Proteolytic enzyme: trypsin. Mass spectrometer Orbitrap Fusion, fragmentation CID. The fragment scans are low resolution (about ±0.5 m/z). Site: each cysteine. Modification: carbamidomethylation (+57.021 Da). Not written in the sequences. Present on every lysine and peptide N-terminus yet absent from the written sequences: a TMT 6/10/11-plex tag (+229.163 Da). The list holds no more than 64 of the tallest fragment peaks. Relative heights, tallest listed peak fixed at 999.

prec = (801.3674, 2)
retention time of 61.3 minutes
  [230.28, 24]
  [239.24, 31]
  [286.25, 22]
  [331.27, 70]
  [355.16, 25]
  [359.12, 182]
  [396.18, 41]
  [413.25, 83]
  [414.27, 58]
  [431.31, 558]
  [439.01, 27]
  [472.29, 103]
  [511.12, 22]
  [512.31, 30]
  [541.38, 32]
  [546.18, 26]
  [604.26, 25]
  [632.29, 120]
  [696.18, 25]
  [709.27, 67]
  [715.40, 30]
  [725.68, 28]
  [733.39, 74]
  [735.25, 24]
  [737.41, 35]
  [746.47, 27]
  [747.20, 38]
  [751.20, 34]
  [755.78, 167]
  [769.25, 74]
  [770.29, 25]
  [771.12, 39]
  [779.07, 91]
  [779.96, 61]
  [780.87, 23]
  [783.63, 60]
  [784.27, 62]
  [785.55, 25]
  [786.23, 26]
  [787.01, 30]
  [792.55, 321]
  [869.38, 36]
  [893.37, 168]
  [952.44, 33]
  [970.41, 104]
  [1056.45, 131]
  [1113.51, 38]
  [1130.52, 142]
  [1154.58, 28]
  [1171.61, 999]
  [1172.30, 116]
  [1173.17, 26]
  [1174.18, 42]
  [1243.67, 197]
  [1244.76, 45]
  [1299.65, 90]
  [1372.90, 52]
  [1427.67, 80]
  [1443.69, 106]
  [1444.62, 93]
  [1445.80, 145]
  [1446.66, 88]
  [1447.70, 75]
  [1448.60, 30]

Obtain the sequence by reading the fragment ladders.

Precursor neutral mass is 1600.720 Da (m/z 801.3674, charge state 2+).

Starting from water plus a proton (19.018), the y series reads from the C-terminus:
y 431.31: +412.29 = an unassigned stretch
y 546.18: +114.87 = D
y 709.27: +163.09 = Y
y 869.38: +160.11 = C(+57.02)
y 970.41: +101.03 = T
y 1130.52: +160.11 = C(+57.02)
y 1243.67: +113.15 = L/I
Interval from the last y ion to the full peptide (MH+): 358.06 = E with the terminal +229.16

b-ion ladder, read starting at the N-terminus, from a single proton (1.007):
b1 359.12: +358.11 = E with the terminal +229.16
b2 472.29: +113.17 = L/I
b3 632.29: +160.00 = C(+57.02)
b4 733.39: +101.10 = T
b5 893.37: +159.98 = C(+57.02)
b6 1056.45: +163.08 = Y
b7 1171.61: +115.16 = D
b8 1299.65: +128.04 = Q
b9 1427.67: +128.02 = Q
Delta mass, final b ion to full peptide (MH+ minus water): 156.05 = R

Peptide: ELCTCYDQQR | calculated mass: 1600.718 Da. The mass differences alone cannot distinguish L from I.

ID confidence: 99%
Labelled peaks: 286.25 [y(2)-NH3] | 331.27 [a(1)] | 355.16 [y(5)++] | 359.12 [b(1)] | 413.25 [y(3)-H2O] | 431.31 [y(3)] | 472.29 [b(2)] | 546.18 [y(4)] | 604.26 [a(3)] | 632.29 [b(3)] | 709.27 [y(5)] | 715.40 [b(4)-H2O] | 733.39 [b(4)] | 792.55 [prec-H2O++] | 869.38 [y(6)] | 893.37 [b(5)] | 952.44 [y(7)-H2O] | 970.41 [y(7)] | 1056.45 [b(6)] | 1113.51 [y(8)-NH3] | 1130.52 [y(8)] | 1171.61 [b(7)] | 1243.67 [y(9)] | 1244.76 [y(9) iso1] | 1299.65 [b(8)] | 1427.67 [b(9)]